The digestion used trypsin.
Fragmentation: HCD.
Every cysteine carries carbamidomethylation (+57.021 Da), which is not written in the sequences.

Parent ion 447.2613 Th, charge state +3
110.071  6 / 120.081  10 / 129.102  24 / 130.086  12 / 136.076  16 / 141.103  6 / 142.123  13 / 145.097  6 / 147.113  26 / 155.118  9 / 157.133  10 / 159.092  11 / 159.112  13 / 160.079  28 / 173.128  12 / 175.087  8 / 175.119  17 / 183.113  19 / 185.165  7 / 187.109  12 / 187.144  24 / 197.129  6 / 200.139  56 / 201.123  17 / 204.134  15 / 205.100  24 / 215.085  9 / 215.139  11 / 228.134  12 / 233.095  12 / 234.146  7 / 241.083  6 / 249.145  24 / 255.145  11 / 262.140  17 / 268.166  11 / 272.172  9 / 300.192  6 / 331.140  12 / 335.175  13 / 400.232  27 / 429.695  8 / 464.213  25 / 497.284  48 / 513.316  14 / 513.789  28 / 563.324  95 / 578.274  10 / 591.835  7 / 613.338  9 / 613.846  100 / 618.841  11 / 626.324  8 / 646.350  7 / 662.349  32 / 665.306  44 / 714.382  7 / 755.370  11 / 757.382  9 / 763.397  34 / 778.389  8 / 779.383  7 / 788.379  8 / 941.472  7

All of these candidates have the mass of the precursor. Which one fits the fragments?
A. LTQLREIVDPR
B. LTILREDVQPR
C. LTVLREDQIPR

The answer is C, LTVLREDQIPR. The b and y ions that match come to 5 for A, 6 for B and 8 for C.

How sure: 0.99
Peak assignments: y1 175.119, a2 187.144, b2-H2O 197.129, b2 215.139, y2-NH3 255.145, y2 272.172, y4 513.316, y8++ 513.789, y9++ 563.324, y10++ 613.846, y6 757.382
Further peaks fit a co-eluting peptide: VSVISVEEPPQR (3+, m/z 447.24): b2 187.109, y3 400.232, y4 497.284, y5 626.324, y6 755.370, y8 941.472